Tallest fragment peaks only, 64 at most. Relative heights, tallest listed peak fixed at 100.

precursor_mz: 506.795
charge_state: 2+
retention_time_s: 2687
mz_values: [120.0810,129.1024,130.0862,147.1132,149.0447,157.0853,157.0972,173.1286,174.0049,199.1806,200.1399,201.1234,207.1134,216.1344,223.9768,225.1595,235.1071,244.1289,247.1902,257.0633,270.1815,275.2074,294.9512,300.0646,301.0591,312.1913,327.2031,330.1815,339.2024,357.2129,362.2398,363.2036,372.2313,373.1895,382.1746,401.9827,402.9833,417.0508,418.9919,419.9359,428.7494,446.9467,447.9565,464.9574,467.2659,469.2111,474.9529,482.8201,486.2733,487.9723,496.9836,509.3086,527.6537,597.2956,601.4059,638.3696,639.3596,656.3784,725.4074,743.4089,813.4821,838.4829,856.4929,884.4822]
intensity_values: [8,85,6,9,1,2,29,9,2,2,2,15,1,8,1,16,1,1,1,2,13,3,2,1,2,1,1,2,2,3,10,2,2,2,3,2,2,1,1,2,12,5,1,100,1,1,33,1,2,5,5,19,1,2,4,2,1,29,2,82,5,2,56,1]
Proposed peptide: GVLSFFSKK
Assignment confidence: confident
Modified residues: none; Molecular formula: C49H77N11O12; Theoretical neutral mass: 1011.5753 Da; Cleavages seen: 7 of 8
Ions assigned: 120.0810 is immonium F | 129.1024 is a2 | 130.0862 is y1-NH3 | 147.1132 is y1 | 157.0972 is b2 | 173.1286 is int. LS-CO | 201.1234 is int. LS | 207.1134 is int. SF-CO | 216.1344 is int. SK | 235.1071 is int. SF | 270.1815 is b3 | 275.2074 is y2 | 339.2024 is b4-H2O | 357.2129 is b4 | 362.2398 is y3 | 363.2036 is y6-H2O++ | 382.1746 is int. SFF | 428.7494 is y7++ | 469.2111 is int. SFFS | 486.2733 is b5-H2O | 509.3086 is y4 | 638.3696 is y5-H2O | 656.3784 is y5 | 743.4089 is y6 | 838.4829 is y7-H2O | 856.4929 is y7

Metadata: The biological material was derived from Homo sapiens. Digestion enzyme: trypsin. Peptides were fragmented with HCD.